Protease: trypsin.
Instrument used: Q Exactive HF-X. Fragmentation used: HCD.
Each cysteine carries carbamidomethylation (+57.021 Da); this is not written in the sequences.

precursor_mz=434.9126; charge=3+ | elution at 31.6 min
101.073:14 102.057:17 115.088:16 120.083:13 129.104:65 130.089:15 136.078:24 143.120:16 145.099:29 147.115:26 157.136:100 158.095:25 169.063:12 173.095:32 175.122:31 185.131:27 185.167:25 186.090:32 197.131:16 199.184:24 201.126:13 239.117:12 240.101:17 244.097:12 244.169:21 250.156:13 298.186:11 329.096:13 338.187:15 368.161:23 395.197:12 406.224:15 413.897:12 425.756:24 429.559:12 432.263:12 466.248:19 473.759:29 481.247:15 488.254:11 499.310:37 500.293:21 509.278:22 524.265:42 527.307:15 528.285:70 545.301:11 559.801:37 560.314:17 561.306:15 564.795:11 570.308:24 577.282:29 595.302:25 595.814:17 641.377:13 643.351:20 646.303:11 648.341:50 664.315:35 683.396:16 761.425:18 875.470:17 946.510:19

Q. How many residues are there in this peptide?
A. Number of residues: 12.

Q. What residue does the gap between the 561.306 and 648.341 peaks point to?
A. The spacing of 87.035 matches serine (S), whose residue mass is 87.032.

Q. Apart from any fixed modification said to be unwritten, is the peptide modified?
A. No.

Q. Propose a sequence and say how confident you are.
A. ALTAANLSEERK
Certainty: 99%
Alternatives: none

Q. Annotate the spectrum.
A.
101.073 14 n/a
102.057 17 immonium E
115.088 16 n/a
120.083 13 n/a
129.104 65 y1-H2O
130.089 15 y1-NH3
136.078 24 n/a
143.120 16 n/a
145.099 29 n/a
147.115 26 y1
157.136 100 a2
158.095 25 n/a
169.063 12 n/a
173.095 32 n/a
175.122 31 n/a
185.131 27 b2
185.167 25 n/a
186.090 32 n/a
197.131 16 n/a
199.184 24 n/a
201.126 13 n/a
239.117 12 n/a
240.101 17 n/a
244.097 12 n/a
244.169 21 n/a
250.156 13 n/a
298.186 11 n/a
329.096 13 n/a
338.187 15 n/a
368.161 23 n/a
395.197 12 n/a
406.224 15 n/a
413.897 12 n/a
425.756 24 n/a
429.559 12 n/a
432.263 12 y3
466.248 19 n/a
473.759 29 y8++
481.247 15 n/a
488.254 11 n/a
499.310 37 n/a
500.293 21 n/a
509.278 22 y9++
524.265 42 n/a
527.307 15 n/a
528.285 70 n/a
545.301 11 n/a
559.801 37 y10++
560.314 17 n/a
561.306 15 y4
564.795 11 n/a
570.308 24 n/a
577.282 29 n/a
595.302 25 n/a
595.814 17 n/a
641.377 13 n/a
643.351 20 n/a
646.303 11 n/a
648.341 50 y5
664.315 35 n/a
683.396 16 n/a
761.425 18 y6
875.470 17 y7
946.510 19 y8

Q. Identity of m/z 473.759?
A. m/z 473.759, ion y8++, the last 8 residues (ANLSEERK), charge 2+.

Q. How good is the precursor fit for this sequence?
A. The calculated m/z equals 434.9053; accordingly, the error equals +16.9 ppm.

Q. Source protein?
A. DUF1129 domain-containing protein (MX635_09080, A0AAW8R9U6, Carnobacterium divergens), residues 34 to 45 (not unique: other genes encoding it, 1).

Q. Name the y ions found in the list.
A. y1, y3, y4, y5, y6, y7, y8, y9 and y10.